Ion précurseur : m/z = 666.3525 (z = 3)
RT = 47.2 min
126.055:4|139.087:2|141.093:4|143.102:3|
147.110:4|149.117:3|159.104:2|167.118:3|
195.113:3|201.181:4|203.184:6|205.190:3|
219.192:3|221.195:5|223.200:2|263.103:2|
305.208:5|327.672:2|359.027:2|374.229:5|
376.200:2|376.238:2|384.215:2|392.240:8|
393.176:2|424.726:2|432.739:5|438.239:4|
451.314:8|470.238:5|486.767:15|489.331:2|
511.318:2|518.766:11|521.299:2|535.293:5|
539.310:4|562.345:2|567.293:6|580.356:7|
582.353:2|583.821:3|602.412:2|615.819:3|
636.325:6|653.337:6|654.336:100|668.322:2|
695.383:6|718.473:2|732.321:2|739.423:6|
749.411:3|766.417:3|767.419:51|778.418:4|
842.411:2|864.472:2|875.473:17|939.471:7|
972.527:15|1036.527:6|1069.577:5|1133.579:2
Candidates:
1. [+304.2054]-SFDIPPPPM[+15.9949]DEK[+304.2054] - very high
Modified residues: an iTRAQ 8-plex tag on the N-terminus, oxidation on M9 and an iTRAQ 8-plex tag on K12
Calculated monoisotopic mass: 1996.0437 Da
Explained intensity: 78%
Measured neutral mass: 1996.036 Da
Peak labels: 451.314 = y1, 580.356 = y2, 695.383 = y3, 842.411 = y4, 939.471 = y5, 470.238 = y5²⁺, 1036.527 = y6, 518.766 = y6²⁺, 1133.579 = y7, 567.293 = y7²⁺, 615.819 = y8²⁺, 392.240 = b1, 539.310 = b2, 654.336 = b3, 767.419 = b4, 864.472 = b5, 562.345 = y2-H2O, 778.418 = y4-CH4SO, 875.473 = y5-CH4SO, 438.239 = y5-CH4SO²⁺, 972.527 = y6-CH4SO, 486.767 = y6-CH4SO²⁺, 1069.577 = y7-CH4SO, 535.293 = y7-CH4SO²⁺, 583.821 = y8-CH4SO²⁺, 521.299 = b2-H2O, 636.325 = b3-H2O, 749.411 = b4-H2O, 511.318 = a2, 739.423 = a4, 167.118 = int(PP-CO), 195.113 = int(PP), 263.103 = int(FD)

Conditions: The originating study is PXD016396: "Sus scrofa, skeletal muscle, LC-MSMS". The sample derives from Sus scrofa domesticus. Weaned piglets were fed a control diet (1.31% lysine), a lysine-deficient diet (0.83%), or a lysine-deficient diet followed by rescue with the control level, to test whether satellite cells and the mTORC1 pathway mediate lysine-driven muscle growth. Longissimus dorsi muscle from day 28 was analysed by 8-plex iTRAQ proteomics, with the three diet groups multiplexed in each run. Recorded for this sample: run type: fraction series; strain: Duroc x Landrace x Large White crossbred; material: longissimus dorsi skeletal muscle; multiplexed diets: control (1.31% lysine), lysine deficiency (0.83% lysine), lysine rescue, pooled reference; fraction: 10. Digest: trypsin. Measured on Orbitrap Fusion (HCD).